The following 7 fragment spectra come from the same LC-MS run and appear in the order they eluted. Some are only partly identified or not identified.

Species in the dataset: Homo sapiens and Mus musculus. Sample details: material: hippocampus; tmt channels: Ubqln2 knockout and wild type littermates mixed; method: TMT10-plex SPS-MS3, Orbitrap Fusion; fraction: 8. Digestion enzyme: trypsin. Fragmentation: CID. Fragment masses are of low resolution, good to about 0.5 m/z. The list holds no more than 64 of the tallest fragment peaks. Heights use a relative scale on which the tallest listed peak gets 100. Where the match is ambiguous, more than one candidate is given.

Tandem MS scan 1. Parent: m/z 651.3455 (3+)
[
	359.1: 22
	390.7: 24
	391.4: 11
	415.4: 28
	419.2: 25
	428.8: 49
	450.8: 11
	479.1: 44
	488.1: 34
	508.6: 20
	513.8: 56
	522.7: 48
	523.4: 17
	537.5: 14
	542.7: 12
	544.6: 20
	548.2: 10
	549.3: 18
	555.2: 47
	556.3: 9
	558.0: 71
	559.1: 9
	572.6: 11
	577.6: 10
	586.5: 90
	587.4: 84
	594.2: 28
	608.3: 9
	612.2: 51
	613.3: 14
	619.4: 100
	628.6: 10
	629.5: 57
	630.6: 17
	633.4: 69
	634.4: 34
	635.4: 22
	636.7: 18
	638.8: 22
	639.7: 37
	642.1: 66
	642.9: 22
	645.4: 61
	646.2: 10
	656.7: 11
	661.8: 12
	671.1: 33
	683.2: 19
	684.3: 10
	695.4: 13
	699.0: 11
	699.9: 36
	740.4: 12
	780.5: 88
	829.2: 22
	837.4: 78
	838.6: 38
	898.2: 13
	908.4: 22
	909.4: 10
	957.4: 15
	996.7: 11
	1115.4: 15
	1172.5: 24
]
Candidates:
  [TMT6plex]-RGSP[Oxidation]GEAGSAGPAGPP[Oxidation]GLR [70%]
Fragment ions: y8(2+) 390.7; y9(2+) 419.2; b7(2+) 450.8; b8(2+) 479.1; b9(2+) 522.7; b10-H2O(2+) 549.3; y5 555.2; y5+i 556.3; b10(2+) 558.0; y6-H2O 594.2; y6 612.2; y6+i 613.3; p-H2O(3+) 645.4; b13-H2O(2+) 661.8; b13(2+) 671.1; y7 683.2; y7+i 684.3; y8 780.5; b6 829.2; y9 837.4; y9+i 838.6; y10 908.4; y10+i 909.4; b8 957.4; b10 1115.4; b11 1172.5

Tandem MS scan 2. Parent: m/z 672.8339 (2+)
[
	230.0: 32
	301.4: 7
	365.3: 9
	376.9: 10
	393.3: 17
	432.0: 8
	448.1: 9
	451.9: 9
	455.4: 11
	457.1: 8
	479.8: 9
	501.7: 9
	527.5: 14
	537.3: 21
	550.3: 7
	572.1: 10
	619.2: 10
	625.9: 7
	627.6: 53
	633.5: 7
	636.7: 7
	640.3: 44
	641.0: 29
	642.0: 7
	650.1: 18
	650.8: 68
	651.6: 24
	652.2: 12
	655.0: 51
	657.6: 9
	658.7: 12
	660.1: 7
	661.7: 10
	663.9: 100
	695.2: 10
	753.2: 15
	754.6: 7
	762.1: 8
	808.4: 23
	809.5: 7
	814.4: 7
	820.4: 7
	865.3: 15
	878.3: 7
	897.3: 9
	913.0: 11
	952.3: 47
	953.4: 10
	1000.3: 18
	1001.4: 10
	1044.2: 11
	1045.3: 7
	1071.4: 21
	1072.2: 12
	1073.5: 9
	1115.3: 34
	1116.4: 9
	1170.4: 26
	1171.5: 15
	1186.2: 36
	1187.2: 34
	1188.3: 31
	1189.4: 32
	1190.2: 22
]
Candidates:
  [TMT6plex]-YSC[Carbamidomethyl]LC[Carbamidomethyl]SAVR [99%]
Fragment ions: a1 365.3; b1 393.3; y4 432.0; b3 640.3; p-H2O(2+) 663.9; b4 753.2; y7 865.3; y8 952.3; y8+i 953.4; b6 1000.3; b6+i 1001.4; b7 1071.4; b8 1170.4; b8+i 1171.5

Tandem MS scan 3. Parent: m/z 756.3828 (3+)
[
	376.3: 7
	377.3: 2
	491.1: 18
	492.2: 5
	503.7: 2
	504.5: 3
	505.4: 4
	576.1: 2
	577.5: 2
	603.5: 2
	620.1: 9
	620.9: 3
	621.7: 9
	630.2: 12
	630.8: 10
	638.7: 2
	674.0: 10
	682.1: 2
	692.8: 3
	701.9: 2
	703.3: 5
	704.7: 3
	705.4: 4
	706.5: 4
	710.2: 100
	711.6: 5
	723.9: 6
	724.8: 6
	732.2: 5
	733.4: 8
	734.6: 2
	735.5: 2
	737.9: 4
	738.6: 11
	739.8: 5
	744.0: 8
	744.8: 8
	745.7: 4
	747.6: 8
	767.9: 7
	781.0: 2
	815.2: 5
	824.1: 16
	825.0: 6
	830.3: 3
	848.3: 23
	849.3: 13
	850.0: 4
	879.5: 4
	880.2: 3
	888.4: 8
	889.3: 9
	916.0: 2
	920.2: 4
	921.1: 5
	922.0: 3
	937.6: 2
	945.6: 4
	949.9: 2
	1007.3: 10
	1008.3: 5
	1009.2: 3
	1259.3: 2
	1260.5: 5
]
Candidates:
  [TMT6plex]-M[Oxidation]QAESQSPTNVDLEDK[TMT6plex] with an M+1 precursor [99%]
Fragment ions: y1 376.3; y1+i 377.3; y2 491.1; y2+i 492.2; b3 576.1; y3 620.1; y9-NH3(2+) or y9-H2O(2+) 621.7; y9(2+) 630.2; y10(2+) 674.0; b4 705.4; b11(2+) 710.2; y4 733.4; y4+i 734.6; y11(2+) 737.9; b13(2+) 824.1; y5 848.3; y5+i 849.3; b14(2+) 888.4; b6 920.2; b7 1007.3; b7+i 1008.3

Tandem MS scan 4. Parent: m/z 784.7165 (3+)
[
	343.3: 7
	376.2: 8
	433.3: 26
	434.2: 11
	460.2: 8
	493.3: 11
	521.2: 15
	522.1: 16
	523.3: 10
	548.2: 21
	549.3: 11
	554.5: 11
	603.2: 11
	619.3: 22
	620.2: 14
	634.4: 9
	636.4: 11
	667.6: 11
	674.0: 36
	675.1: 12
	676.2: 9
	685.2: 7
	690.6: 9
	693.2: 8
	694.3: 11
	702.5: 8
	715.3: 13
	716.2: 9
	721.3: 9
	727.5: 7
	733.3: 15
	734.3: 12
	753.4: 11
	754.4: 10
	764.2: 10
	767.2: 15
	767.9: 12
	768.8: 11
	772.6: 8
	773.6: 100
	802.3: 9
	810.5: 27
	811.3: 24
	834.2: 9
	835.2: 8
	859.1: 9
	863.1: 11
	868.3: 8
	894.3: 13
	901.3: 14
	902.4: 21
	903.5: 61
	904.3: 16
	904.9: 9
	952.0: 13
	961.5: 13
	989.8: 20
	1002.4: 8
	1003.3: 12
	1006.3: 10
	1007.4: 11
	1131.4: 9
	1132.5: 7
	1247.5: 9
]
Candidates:
  [TMT6plex]-TEPSAWTQDTGDTNAN[Deamidated]GK[TMT6plex] [98%]
Fragment ions: y1 376.2; y2 433.3; b2 460.2; y3 548.2; y9(2+) 554.5; y4 619.3; b10(2+) 674.0; b11-H2O(2+) 693.2; b11(2+) 702.5; b5 715.3; y5 733.3; b13(2+) or y13-H2O(2+) 810.5; b6 901.3; b7 1002.4; y8 1006.3

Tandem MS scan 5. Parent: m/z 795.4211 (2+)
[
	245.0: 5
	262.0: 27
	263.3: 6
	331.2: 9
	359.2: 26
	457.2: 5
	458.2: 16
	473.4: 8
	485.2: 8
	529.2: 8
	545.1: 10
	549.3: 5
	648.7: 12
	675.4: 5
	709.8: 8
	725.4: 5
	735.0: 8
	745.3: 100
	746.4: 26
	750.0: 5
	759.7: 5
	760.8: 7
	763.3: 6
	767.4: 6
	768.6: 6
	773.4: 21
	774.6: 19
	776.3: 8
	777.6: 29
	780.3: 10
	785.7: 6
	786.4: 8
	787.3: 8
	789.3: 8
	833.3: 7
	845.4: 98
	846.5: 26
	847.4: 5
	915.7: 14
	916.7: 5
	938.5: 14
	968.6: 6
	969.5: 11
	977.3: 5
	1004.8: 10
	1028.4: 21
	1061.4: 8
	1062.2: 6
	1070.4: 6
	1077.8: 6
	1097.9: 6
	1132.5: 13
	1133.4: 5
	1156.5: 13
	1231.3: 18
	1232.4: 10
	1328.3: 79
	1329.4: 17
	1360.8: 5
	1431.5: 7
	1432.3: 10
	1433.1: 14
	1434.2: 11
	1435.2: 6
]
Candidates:
  [TMT6plex]-EVATDGLLQGN[Deamidated]SR [99%]
Fragment ions: y2-NH3 245.0; y2 262.0; a1 331.2; b1 359.2; b2 458.2; b3 529.2; y5-NH3 545.1; y6 675.4; b5 745.3; b5+i 746.4; p-H2O(2+) 786.4; y8 845.4; y8+i 846.5; b8 1028.4; y10 1061.4; y10+i 1062.2; y11 1132.5; y11+i 1133.4; b9 1156.5; b11 1328.3; b11+i 1329.4

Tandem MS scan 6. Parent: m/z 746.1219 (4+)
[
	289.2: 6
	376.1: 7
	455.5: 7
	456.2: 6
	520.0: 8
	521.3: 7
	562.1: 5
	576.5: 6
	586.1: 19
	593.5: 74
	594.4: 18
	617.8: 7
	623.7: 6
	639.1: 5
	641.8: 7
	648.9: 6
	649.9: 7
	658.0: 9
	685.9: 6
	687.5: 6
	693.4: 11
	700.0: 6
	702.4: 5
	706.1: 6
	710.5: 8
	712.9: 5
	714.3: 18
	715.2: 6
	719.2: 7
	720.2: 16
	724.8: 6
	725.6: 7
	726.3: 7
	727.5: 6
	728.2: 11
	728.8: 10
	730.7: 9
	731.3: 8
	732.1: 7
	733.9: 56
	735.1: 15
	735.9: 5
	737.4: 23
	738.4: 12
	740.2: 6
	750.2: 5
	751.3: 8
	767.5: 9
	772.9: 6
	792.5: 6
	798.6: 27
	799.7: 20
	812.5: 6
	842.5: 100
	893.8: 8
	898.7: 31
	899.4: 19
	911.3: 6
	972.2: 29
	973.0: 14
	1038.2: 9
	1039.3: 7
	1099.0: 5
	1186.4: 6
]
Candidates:
  [TMT6plex]-YQTQC[Carbamidomethyl]QFLSEGYAAHLAALEASHR with an M+1 precursor [60%]
Fragment ions: b6(2+) 520.0; b2 521.3; b7(2+) or y17-H2O(3+) 593.5; b9(2+) 693.4; y14(2+) 733.9; y15(2+) 798.6; y17(2+) 898.7; y18(2+) 972.2

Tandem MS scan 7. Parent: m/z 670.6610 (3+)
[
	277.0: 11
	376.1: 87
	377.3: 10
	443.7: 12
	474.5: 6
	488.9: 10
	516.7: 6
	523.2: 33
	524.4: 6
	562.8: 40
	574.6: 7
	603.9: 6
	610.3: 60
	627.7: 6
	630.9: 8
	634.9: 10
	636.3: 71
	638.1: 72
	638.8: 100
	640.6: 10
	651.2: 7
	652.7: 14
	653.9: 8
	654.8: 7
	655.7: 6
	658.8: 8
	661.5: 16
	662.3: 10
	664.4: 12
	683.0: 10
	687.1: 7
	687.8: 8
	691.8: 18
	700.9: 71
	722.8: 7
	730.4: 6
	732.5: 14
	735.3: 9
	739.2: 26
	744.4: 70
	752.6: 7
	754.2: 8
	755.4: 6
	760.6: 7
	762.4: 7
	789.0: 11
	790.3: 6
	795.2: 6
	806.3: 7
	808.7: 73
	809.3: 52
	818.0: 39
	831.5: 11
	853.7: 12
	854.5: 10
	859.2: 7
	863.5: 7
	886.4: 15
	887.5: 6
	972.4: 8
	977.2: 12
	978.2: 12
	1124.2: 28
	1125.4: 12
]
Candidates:
  [TMT6plex]-MEN[Deamidated]GSGGGGFFESFK[TMT6plex] [85%]
Fragment ions: y1 376.1; y1+i 377.3; y5(2+) 443.7; b9(2+) 488.9; y2 523.2; y2+i 524.4; b10(2+) 562.8; y3 610.3; b11(2+) 636.3; b12-H2O(2+) 691.8; b12(2+) 700.9; b13-H2O(2+) 735.3; y4 739.2; b13(2+) 744.4; y13(2+) 760.6; b6 806.3; b14-H2O(2+) 808.7; b14(2+) 818.0; y5 886.4; y5+i 887.5; b9 977.2; b10 1124.2